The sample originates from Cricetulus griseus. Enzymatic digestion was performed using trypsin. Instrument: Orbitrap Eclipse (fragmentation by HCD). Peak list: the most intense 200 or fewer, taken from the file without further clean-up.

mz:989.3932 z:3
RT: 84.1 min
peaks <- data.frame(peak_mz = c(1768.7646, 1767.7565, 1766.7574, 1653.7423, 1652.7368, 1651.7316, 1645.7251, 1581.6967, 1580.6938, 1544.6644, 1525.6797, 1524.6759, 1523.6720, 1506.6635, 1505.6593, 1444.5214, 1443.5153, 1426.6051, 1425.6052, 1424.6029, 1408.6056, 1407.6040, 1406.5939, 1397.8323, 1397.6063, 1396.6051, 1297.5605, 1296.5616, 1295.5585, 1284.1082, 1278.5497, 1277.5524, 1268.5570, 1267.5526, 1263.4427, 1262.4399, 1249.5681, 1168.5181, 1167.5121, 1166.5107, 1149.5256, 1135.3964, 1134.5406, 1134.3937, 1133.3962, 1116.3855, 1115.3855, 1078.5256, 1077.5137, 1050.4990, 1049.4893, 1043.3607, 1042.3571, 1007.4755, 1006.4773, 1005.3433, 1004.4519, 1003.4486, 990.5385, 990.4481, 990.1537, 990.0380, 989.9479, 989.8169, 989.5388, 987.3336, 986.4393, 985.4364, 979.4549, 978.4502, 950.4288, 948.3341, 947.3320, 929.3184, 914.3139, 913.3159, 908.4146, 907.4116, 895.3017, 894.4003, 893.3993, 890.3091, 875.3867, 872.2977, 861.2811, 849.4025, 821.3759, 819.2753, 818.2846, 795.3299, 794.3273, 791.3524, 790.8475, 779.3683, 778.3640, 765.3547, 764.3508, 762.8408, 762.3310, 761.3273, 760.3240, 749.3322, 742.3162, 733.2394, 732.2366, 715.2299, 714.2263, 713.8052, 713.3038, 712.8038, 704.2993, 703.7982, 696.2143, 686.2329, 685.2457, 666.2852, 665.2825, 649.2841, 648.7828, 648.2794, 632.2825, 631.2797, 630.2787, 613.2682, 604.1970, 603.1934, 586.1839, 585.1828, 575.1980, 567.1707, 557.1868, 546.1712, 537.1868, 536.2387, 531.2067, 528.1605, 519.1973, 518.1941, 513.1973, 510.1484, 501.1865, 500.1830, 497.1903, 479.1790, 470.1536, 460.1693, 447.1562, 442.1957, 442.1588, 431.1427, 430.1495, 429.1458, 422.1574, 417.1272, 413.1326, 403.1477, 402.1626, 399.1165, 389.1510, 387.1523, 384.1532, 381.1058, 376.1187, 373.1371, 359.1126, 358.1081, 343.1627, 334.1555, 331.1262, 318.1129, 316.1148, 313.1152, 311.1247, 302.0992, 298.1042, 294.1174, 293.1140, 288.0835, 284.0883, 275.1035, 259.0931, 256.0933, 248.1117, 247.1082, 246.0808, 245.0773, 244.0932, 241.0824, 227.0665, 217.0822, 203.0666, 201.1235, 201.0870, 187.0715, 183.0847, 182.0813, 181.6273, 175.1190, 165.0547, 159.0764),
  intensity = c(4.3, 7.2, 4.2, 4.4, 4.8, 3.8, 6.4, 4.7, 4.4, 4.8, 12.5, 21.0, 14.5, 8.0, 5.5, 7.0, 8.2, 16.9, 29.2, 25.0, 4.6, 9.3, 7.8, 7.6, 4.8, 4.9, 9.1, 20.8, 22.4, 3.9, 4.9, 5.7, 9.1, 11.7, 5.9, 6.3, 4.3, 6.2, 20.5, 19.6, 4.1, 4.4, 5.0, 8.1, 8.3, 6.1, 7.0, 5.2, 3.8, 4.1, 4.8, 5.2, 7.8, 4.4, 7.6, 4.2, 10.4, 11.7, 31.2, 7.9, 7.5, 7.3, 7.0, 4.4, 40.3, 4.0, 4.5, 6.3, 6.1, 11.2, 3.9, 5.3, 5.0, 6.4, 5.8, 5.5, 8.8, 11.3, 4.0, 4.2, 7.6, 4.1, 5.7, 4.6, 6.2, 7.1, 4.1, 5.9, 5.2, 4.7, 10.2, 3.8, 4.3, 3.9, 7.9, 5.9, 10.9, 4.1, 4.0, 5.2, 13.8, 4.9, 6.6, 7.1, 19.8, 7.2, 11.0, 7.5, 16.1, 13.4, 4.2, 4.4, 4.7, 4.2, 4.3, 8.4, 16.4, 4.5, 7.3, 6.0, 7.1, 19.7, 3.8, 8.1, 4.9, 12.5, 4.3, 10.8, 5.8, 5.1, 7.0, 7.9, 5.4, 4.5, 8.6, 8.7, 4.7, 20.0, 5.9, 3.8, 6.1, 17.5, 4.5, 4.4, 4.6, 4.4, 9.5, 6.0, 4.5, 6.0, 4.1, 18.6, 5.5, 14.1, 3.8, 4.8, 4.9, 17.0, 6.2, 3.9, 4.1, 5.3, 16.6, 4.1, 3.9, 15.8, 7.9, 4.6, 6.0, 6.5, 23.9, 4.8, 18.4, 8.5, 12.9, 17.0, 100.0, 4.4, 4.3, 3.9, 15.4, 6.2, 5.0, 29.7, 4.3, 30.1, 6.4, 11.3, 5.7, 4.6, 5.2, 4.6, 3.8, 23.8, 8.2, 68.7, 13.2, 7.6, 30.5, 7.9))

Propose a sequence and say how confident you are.
1. EDMAALEKDYEEVGADSAEGDDEGEEY [99%]

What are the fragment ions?
159.0764 int SA
182.0813 y1+
183.0847 y1+ iso1
187.0715 int AD
201.0870 int AE
203.0666 int DS
217.0822 a2+
227.0665 b2-H2O+
241.0824 int EE-H2O
244.0932 int GAD
245.0773 b2+
246.0808 b2+ iso1
259.0931 int EE
284.0883 int EGD-H2O
288.0835 int GDD
293.1140 y2-H2O+
294.1174 y2-H2O+ iso1
298.1042 int EGE-H2O
302.0992 int EGD
311.1247 y2+
316.1148 int EGE
318.1129 int DMA
331.1262 int GADS
343.1627 int VGAD
358.1081 b3-H2O+
359.1126 b3-H2O+ iso1
373.1371 int AEGD
376.1187 b3+
389.1510 int DMAA
403.1477 int DSAE
417.1272 int EGDD
422.1574 y3-H2O+
429.1458 b4-H2O+
430.1495 b4-H2O+ iso1
431.1427 int DEGE
447.1562 b4+
479.1790 y4-H2O+
497.1903 y4+
500.1830 b5-H2O+
501.1865 b5-H2O+ iso1
518.1941 b5+
519.1973 b5+ iso1
536.2387 int EKDY
537.1868 int DYEE
613.2682 b6-H2O+
631.2797 b6+
632.2825 b6+ iso1
648.2794 b11++
648.7828 b11++ iso1
649.2841 b11++ iso2
703.7982 b12-H2O++
704.2993 b12-H2O++ iso1
712.8038 b12++
713.3038 b12++ iso1
713.8052 b12++ iso2
742.3162 b7-H2O+
760.3240 b7+
761.3273 b7+ iso1
762.3310 b7+ iso2
790.8475 b14++
791.3524 b14++ iso1
895.3017 y8-H2O+
913.3159 y8+
914.3139 y8+ iso1
985.4364 b9-H2O+
986.4393 b9-H2O+ iso1
1003.4486 b9+
1004.4519 b9+ iso1
1042.3571 y9+
1043.3607 y9+ iso1
1166.5107 b10+
1167.5121 b10+ iso1
1168.5181 b10+ iso2
1267.5526 a11+
1268.5570 a11+ iso1
1277.5524 b11-H2O+
1278.5497 b11-H2O+ iso1
1295.5585 b11+
1296.5616 b11+ iso1
1297.5605 b11+ iso2
1396.6051 a12+
1397.6063 a12+ iso1
1406.5939 b12-H2O+
1407.6040 b12-H2O+ iso1
1408.6056 b12-H2O+ iso2
1424.6029 b12+
1425.6052 b12+ iso1
1426.6051 b12+ iso2
1443.5153 y14+
1444.5214 y14+ iso1
1505.6593 b13-H2O+
1506.6635 b13-NH3+
1523.6720 b13+
1524.6759 b13+ iso1
1525.6797 b13+ iso2
1580.6938 b14+
1581.6967 b14+ iso1
1651.7316 b15+
1652.7368 b15+ iso1
1653.7423 b15+ iso2
1766.7574 b16+
1767.7565 b16+ iso1
1768.7646 b16+ iso2

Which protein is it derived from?
Tubulin alpha-1C chain (TUBA1C, P68365), residues 423 to 449 (shared; other genes: 7).

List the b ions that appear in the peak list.
b2, b3, b4, b5, b6, b7, b9, b10, b11, b12, b13, b14, b15 and b16.

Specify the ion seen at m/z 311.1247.
m/z: 311.1247 | Ion: y2+ | Description: the last 2 residues (EY), charge 1+